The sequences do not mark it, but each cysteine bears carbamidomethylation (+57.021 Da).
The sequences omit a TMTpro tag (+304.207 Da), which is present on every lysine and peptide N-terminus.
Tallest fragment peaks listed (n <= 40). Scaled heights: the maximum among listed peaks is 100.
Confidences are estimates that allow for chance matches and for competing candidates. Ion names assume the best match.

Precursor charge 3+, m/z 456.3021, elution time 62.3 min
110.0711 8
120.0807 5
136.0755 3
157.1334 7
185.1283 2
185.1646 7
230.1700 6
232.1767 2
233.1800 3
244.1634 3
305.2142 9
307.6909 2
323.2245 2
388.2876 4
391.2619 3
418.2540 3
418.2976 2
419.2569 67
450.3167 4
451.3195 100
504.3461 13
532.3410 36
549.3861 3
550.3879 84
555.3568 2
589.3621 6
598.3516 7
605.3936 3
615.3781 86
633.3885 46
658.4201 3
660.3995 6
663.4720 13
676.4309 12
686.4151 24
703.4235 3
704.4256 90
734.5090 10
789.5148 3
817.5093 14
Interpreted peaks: 451.3195 = y1 +K, 550.3879 = y2 +V, 663.4720 = y3 +I, 734.5090 = y4 +A, 419.2569 = b1 +N, 532.3410 = b2 +I, 633.3885 = b3 +T, 704.4256 = b4 +A, 817.5093 = b5 +I, 615.3781 = b3-H2O, 686.4151 = b4-H2O, 391.2619 = a1, 504.3461 = a2, 605.3936 = a3, 676.4309 = a4, 789.5148 = a5, 157.1334 = internal AI-CO, 185.1283 = internal AI, 305.2142 = tag ion
Ranked matches:
- NITAIVK | 99%
Mods: only the fixed ones | Precursor error: +0.3 ppm | Matched intensity: 88% | Backbone bonds with an ion: 6 of 6 | Protein match: Protein FAM81A (Fam81a, D4A7T8) | Organism: Rattus norvegicus | Neutral mass: 1365.884 Da

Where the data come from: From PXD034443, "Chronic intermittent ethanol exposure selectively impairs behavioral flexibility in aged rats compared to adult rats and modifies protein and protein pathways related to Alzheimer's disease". Sample: Rattus norvegicus. Recorded for this sample: material: hippocampus; time: young adult (8 weeks old at start); tmt mix: ethanol gavage and water gavage rats; fraction: 15. Digested with trypsin. Tandem mass spectra were obtained on Q Exactive HF.